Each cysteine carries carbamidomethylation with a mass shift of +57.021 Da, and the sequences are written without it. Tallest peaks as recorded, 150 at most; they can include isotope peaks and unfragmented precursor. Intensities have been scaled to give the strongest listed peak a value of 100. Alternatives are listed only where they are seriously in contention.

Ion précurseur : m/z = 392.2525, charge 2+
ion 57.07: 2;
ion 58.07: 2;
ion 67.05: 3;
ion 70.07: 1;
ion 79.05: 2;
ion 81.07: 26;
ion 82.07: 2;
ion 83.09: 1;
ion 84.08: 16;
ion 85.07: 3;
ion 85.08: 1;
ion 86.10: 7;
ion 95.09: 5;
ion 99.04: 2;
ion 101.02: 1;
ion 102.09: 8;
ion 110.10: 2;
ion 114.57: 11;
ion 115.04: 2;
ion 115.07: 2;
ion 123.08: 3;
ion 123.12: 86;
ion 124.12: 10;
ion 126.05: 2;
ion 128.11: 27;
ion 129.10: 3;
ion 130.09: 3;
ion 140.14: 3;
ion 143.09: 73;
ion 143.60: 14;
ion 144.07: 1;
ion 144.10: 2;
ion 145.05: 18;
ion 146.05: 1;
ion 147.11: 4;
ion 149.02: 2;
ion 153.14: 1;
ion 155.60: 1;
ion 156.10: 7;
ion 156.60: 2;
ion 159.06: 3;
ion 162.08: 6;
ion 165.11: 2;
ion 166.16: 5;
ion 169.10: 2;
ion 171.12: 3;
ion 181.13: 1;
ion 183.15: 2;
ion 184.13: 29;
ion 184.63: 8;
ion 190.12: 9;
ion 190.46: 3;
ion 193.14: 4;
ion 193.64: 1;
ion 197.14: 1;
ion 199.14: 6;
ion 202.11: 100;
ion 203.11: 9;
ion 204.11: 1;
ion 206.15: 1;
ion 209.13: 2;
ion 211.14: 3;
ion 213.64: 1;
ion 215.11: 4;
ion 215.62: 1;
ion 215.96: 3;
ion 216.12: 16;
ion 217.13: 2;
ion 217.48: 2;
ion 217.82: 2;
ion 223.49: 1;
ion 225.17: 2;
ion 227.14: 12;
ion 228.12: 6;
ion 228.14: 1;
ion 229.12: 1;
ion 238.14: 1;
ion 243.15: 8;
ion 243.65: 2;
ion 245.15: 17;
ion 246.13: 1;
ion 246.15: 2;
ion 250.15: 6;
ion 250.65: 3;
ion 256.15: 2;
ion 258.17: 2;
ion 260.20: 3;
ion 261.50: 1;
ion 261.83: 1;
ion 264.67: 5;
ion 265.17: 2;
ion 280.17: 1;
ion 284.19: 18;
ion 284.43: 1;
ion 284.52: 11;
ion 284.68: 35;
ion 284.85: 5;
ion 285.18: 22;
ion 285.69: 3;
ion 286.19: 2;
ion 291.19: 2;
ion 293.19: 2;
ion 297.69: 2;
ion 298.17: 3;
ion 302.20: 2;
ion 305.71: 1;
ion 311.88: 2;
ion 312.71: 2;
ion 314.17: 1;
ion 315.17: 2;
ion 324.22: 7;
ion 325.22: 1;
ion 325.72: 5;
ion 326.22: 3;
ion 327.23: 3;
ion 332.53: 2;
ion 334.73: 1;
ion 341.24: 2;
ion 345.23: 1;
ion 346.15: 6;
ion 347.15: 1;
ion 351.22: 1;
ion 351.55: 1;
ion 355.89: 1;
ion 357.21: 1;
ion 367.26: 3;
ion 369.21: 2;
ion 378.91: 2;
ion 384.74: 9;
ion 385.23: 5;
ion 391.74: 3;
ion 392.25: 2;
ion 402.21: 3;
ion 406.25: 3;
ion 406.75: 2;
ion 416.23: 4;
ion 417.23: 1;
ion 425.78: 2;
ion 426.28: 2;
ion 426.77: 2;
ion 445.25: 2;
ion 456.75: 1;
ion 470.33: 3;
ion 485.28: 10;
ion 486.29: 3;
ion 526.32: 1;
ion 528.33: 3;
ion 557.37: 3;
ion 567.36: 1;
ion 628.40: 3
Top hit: (+42.01)-LASPLLK
Estimated confidence: possible, 40%
Other candidates: another sequence or form - possible, 60%
Measured neutral mass: 782.490 Da
Marked peaks:
147.11  y1
260.20  y2
470.33  y4
557.37  y5
628.40  y6
156.10  b1
227.14  b2
314.17  b3
129.10  y1-H2O
130.09  y1-NH3
209.13  b2-H2O
128.11  a1
199.14  a2
392.25  p²⁺
70.07  imm. P
84.08  imm. K-NH3
86.10  imm. L/I
85.08  imm. K-NH3 iso1
228.14  b2 iso1

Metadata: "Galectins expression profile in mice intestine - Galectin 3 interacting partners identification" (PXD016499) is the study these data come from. Taxon: Mus musculus. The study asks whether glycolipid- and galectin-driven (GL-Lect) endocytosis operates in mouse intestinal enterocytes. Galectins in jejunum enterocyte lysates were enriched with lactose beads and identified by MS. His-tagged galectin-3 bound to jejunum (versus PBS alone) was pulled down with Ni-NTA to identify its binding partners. Enzymatic digestion was performed using trypsin. Fragmentation technique: HCD.